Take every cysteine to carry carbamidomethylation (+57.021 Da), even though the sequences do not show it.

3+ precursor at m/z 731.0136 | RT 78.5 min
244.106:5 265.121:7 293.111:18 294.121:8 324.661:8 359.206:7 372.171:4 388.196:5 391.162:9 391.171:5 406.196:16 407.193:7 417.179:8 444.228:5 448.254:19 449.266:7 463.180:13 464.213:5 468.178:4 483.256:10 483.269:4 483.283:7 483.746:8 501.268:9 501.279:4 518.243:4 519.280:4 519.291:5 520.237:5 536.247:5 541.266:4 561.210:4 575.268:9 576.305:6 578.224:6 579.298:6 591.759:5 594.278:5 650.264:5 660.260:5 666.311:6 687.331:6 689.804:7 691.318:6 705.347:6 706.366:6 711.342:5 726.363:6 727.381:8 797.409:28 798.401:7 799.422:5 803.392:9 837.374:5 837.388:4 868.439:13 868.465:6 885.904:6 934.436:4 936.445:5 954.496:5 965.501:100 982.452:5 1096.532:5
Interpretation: EYIIEGFENMPAAFMGMLK [secure, 99%]
Modifications: none | Formula: C100H151N21O28S3 | Calculated monoisotopic mass: 2190.0200 Da | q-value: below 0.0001 | Source protein: Prostaglandin reductase 1 (PTGR1, Q14914) | Residues: 300-318 | Protein's organism: Homo sapiens | Precursor neutral mass: 2190.019 Da | Residues the ladder does not order: E1-Y2, E5-G6, F7-N9, G16-K19
Peak identities:
244.106 5 ?
265.121 7 a2
293.111 18 b2
294.121 8 ?
324.661 8 ?
359.206 7 ?
372.171 4 ?
388.196 5 ?
391.162 9 int FEN
391.171 5 ?
406.196 16 b3
407.193 7 ?
417.179 8 ?
444.228 5 ?
448.254 19 y4
449.266 7 ?
463.180 13 int EGFE
464.213 5 ?
468.178 4 ?
483.256 10 y9(2+)
483.269 4 ?
483.283 7 ?
483.746 8 ?
501.268 9 b4-H2O
501.279 4 ?
518.243 4 int PAAFM
519.280 4 b4
519.291 5 ?
520.237 5 ?
536.247 5 ?
541.266 4 ?
561.210 4 ?
575.268 9 ?
576.305 6 ?
578.224 6 ?
579.298 6 y5
591.759 5 ?
594.278 5 ?
650.264 5 ?
660.260 5 ?
666.311 6 ?
687.331 6 b6-H2O
689.804 7 ?
691.318 6 ?
705.347 6 b6
706.366 6 ?
711.342 5 ?
726.363 6 y6
727.381 8 ?
797.409 28 y7
798.401 7 ?
799.422 5 ?
803.392 9 ?
837.374 5 ?
837.388 4 ?
868.439 13 y8
868.465 6 ?
885.904 6 ?
934.436 4 ?
936.445 5 ?
954.496 5 ?
965.501 100 y9
982.452 5 ?
1096.532 5 y10

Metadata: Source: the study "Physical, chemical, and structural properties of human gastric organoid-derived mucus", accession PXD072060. The study covers Homo sapiens and Sus scrofa domesticus. The sample was digested using trypsin. Which instrument? Bruker Daltonics timsTOF series.